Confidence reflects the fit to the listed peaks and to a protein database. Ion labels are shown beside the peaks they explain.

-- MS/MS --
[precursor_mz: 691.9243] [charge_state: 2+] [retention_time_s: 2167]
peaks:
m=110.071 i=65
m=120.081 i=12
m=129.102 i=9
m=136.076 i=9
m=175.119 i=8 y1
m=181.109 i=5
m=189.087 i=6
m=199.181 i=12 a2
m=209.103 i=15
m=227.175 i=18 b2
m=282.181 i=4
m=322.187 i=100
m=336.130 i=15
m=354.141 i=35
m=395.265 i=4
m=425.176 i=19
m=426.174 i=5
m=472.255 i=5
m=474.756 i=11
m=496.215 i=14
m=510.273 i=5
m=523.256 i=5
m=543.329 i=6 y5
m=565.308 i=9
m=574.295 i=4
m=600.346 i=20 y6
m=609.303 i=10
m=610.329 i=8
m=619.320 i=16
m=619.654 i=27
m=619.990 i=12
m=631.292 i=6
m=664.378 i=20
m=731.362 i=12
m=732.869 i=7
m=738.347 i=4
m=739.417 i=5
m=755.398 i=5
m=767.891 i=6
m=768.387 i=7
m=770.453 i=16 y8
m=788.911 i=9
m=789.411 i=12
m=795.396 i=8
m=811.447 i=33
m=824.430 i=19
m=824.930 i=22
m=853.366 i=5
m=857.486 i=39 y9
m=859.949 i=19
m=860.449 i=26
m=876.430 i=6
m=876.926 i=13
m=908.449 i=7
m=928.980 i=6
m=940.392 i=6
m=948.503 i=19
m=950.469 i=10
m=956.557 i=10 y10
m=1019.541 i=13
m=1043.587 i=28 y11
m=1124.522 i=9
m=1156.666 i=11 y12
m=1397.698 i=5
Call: LLISVSGIGPSIAR
ID confidence: very high, 99%
Modified residues: none
Calculated mass: 1381.8293 Da
Error: +3.4 ppm
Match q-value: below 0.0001
From protein: Holliday junction branch migration complex subunit RuvA (ruvA, F0RCK2)
Position in protein: 73-86
Taxon: Cellulophaga lytica
Neutral mass: 1381.834 Da

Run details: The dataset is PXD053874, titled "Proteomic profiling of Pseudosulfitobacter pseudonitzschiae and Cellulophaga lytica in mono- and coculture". The study covers Cellulophaga lytica and Pseudosulfitobacter pseudonitzschiae. Sample conditions: material: cells from agar colonies; medium: RMAR agar (1.2% agar). The peptides come from proteins digested with trypsin. Fragmentation: HCD; instrument: Orbitrap Exploris 480.